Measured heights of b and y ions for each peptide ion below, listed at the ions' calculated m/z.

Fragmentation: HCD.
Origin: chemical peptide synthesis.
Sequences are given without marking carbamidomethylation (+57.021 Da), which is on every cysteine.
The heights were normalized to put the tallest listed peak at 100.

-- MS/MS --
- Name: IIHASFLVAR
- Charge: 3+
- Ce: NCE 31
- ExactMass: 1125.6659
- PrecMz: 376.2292
# Mass	RelativeIntensity	ion
345.224	100	y3
246.156	50	y2
175.119	45	y1
458.309	38	y4
669.372	21	b6
364.234	20	b3
522.303	16	b5
763.446	13	y7
435.271	11	b4
605.377	8	y5
692.409	7	y6
450.756	7	y8++
782.456	2	b7
227.175	2	b2
173.116	1	y3++
229.658	1	y4++

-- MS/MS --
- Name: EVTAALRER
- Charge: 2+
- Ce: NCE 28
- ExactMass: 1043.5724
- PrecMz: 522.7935
# Mass	RelativeIntensity	ion
458.272	100	y8++
175.119	83	y1
870.468	54	b8
408.738	54	y7++
229.118	34	b2
816.469	28	y7
715.421	15	y6
304.162	13	y2
644.384	12	y5
573.347	11	y4
330.166	11	b3
358.214	10	y6++
741.425	8	b7
460.263	7	y3
472.240	5	b5
401.203	5	b4
322.696	5	y5++
287.177	2	y4++

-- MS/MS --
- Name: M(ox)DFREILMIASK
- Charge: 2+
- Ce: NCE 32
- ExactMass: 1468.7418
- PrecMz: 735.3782
# Mass	RelativeIntensity	ion
604.347	100	y10++
234.145	68	y2
1052.490	65	b8
305.182	53	y3
147.113	48	y1
921.450	37	b7
461.229	24	b7++
1165.574	20	b9
1236.612	20	b10
418.266	19	y4
526.749	17	b8++
808.366	12	b6
1323.644	9	b11
549.307	9	y5
662.391	7	y6
404.687	6	b6++
583.291	5	b9++
904.517	5	y8
695.282	4	b5
263.070	3	b2

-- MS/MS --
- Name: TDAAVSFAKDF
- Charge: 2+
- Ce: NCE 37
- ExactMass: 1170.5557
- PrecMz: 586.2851
# Mass	RelativeIntensity	ion
217.082	100	b2
288.119	92	b3
409.208	36	y3
359.156	28	b4
480.245	19	y4
714.346	18	y6
166.086	17	y1
627.314	9	y5
813.414	7	y7
281.113	5	y2
955.488	4	y9
458.225	3	b5
884.451	3	y8
1070.515	2	y10
1006.484	1	b10

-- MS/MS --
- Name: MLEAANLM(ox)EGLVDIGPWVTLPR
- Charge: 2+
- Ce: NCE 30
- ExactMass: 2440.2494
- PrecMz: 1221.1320
# Mass	RelativeIntensity	ion
925.525	100	y8
1153.636	58	y10
272.172	55	y2
1038.609	39	y9
486.303	35	y4
1252.705	33	y11
1422.810	32	y13
868.504	28	y7
1551.853	20	y14
743.376	19	b7
385.256	16	y3
374.174	15	b3
245.132	12	b2
585.372	11	y5
445.212	11	b4
630.292	10	b6
1698.888	10	y15
1365.789	10	y12
175.119	9	y1
1189.559	8	b11
516.249	6	b5
890.411	3	b8
1811.972	3	y16
1076.475	3	b10

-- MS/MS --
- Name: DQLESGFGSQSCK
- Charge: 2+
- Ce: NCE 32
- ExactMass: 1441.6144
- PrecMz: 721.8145
# Mass	RelativeIntensity	ion
244.093	100	b2
957.409	67	y9
1086.452	40	y10
870.377	29	y8
666.288	28	y6
1199.536	23	y11
357.177	21	b3
394.175	17	y3
813.356	12	y7
609.266	8	y5
307.143	7	y2
486.219	5	b4
522.234	5	y4
147.113	3	y1
573.251	2	b5
630.273	1	b6

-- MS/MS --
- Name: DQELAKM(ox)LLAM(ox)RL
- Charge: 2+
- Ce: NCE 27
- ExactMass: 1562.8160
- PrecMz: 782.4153
# Mass	RelativeIntensity	ion
373.135	100	b3
724.902	78	y12++
244.093	50	b2
506.276	41	y4
716.868	40	b12++
486.219	40	b4
1078.611	32	y9
660.873	30	y11++
879.479	29	y7
1007.574	29	y8
557.257	29	b5
732.444	26	y6
596.351	26	y10++
619.360	22	y5
1058.555	12	b9
288.203	12	y2
435.238	11	y3
539.809	11	y9++
504.291	11	y8++
945.471	10	b8
685.352	9	b6
832.387	9	b7
1191.695	7	y10
132.102	5	y1
1129.592	4	b10
1320.738	4	y11

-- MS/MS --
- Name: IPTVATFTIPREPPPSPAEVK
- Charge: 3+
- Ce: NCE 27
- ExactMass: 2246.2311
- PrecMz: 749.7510
# Mass	RelativeIntensity	ion
712.401	100	b13++
918.996	57	y17++
1019.054	45	y19++
968.531	38	y18++
883.478	37	y16++
211.144	17	b2
832.954	15	y15++
759.420	13	y14++
1067.581	13	y20++
652.354	10	y12++
246.181	10	y2
147.113	8	y1
482.297	7	b5
921.504	6	y9
312.192	5	b3
411.260	5	b4
1303.700	5	y12
824.451	5	y8
543.314	4	y5
708.896	4	y13++
663.874	3	b12++
1001.536	3	b19++
727.398	3	y7
831.461	2	b8
461.256	2	y9++
375.224	1	y3
583.345	1	b6

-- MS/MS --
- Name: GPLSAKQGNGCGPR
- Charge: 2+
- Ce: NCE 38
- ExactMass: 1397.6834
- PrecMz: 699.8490
# Mass	RelativeIntensity	ion
155.081	100	b2
845.368	98	y8
717.310	85	y7
1131.532	77	y11
973.463	77	y9
1044.500	49	y10
1244.616	30	y12
268.166	19	b3
660.288	18	y6
487.235	14	y9++
355.198	11	b4
329.193	10	y3
566.270	10	y11++
175.119	10	y1

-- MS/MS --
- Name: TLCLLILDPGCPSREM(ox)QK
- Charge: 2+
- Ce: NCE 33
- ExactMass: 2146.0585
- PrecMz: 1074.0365
# Mass	RelativeIntensity	ion
1205.540	100	y10
488.254	45	b4
375.170	43	b3
601.338	38	b5
714.422	18	b6
1433.651	14	y12
1320.567	13	y11
603.274	9	y10++
891.435	9	y7
215.139	8	b2
1546.735	6	y13
942.533	4	b8
275.171	2	y2
1108.487	2	y9
773.871	2	y13++
422.207	2	y3
147.113	2	y1

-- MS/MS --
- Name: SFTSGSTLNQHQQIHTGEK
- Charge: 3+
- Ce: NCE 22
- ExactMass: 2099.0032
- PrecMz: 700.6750
# Mass	RelativeIntensity	ion
933.459	100	y17++
882.935	50	y16++
839.419	30	y15++
235.108	20	b2
810.908	9	y14++
336.155	8	b3
767.392	7	y13++
660.326	5	y11++
716.868	4	y12++
423.187	1	b4
1006.993	1	y18++
603.305	1	y10++
539.275	1	y9++
434.225	1	y4

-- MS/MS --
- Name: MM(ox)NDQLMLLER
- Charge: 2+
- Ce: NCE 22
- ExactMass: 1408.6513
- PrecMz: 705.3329
# Mass	RelativeIntensity	ion
661.370	100	y5
1131.583	89	y9
417.246	88	y3
530.330	87	y4
279.083	70	b2
304.162	68	y2
774.454	58	y6
1017.540	46	y8
749.296	37	b6
902.513	33	y7
175.119	33	y1
508.153	27	b4
393.126	24	b3
636.212	24	b5
880.336	24	b7
993.420	23	b8
1106.504	17	b9
1235.547	10	b10
566.295	9	y9++